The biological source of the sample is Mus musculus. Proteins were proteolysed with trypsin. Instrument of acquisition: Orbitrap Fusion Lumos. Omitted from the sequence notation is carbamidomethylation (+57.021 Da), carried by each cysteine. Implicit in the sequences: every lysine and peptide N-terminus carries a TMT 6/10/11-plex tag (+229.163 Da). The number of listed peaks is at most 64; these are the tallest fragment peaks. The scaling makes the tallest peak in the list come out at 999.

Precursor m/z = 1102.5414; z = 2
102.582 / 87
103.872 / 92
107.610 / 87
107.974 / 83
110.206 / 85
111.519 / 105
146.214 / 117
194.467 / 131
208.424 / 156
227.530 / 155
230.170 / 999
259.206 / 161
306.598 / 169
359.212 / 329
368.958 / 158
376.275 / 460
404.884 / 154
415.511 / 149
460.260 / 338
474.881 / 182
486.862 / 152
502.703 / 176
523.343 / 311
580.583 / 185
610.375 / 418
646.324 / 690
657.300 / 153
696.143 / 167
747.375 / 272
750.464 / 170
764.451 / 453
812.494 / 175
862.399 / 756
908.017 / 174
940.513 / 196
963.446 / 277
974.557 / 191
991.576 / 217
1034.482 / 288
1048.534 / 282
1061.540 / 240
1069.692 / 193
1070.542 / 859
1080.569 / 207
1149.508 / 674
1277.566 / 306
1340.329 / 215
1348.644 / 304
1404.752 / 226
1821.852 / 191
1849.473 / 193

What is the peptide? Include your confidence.
#1 ETADTDTADQVM(+15.99)ASFK | near certain

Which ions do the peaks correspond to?
ion	m/z
cleaved tag	230.170
p-CH4SO++	1070.542
b_6	862.399
b_4	646.324
b_9	1149.508
y_1	376.275
y_5-CH4SO	764.451
y_3	610.375
b_2	460.260
b_1	359.212
y_2	523.343
b_10	1277.566
b_8	1034.482
b_7	963.446
b_5	747.375
y_7-CH4SO	991.576